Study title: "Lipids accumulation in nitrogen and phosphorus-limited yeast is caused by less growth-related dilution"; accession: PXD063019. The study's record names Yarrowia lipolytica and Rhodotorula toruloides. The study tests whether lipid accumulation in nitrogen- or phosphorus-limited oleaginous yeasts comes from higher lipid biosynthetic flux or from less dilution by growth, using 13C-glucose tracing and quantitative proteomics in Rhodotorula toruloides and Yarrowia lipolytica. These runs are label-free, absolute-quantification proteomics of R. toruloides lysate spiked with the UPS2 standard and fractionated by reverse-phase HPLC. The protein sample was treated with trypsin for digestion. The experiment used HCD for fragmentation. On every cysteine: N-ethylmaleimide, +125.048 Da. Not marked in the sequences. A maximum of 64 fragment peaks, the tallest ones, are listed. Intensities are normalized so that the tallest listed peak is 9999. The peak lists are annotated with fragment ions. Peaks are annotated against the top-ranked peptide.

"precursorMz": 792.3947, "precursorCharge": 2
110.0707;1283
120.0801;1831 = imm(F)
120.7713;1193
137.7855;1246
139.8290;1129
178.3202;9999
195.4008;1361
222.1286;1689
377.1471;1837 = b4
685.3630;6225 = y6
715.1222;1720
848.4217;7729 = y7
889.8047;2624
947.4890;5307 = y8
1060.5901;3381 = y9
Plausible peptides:
1. FGGDFLVYPGDQLR, 90%
Modifications: none
Chemical formula: C74H106N18O21
Precursor neutral mass: 1582.775 Da
Order taken from the database: F1-D4, P9-R14